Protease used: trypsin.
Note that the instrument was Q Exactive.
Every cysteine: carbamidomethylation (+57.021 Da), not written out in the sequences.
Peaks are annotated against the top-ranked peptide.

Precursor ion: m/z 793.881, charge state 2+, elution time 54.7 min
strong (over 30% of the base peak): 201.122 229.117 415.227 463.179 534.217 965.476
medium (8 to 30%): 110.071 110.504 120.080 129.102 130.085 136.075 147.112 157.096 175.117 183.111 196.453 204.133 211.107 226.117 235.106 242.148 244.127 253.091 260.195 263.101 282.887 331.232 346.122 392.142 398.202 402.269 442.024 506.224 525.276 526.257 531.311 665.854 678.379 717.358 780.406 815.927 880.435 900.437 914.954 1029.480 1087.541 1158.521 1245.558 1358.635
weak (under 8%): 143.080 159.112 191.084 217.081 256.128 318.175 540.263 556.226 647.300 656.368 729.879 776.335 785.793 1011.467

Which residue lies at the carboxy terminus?
It is lysine (K).

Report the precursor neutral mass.
1585.747 Da [(m/z − 1.00728) × 2].

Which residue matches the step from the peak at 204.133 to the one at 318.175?
The spacing of 114.042 matches asparagine (N), whose residue mass is 114.043.

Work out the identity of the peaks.
147.112	y(1) +K
204.133	y(2) +G
318.175	y(3) +N
415.227	y(4) +P
656.368	y(6) +LQ
900.437	y(8) +DE
1029.480	y(9) +E
1158.521	y(10) +E
1245.558	y(11) +S
1358.635	y(12) +L
229.117	b(2) +EV
129.102	y(1)-H2O
130.085	y(1)-NH3
398.202	y(4)-NH3
526.257	y(5)-NH3
1011.467	y(9)-H2O
211.107	b(2)-H2O
540.263	b(5)-H2O
201.122	a(2)
346.122	internal SEE

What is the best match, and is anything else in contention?
* EVLSEEDELQPNGK (99%)

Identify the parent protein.
long-chain-fatty-acid--CoA ligase (ACSL3, A0A671XZQ8), residues 111 to 124.

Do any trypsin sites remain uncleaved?
None.

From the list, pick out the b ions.
b2.

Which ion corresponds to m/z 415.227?
Peak at m/z 415.227, assigned y(4): the last 4 residues (PNGK), charge 1+.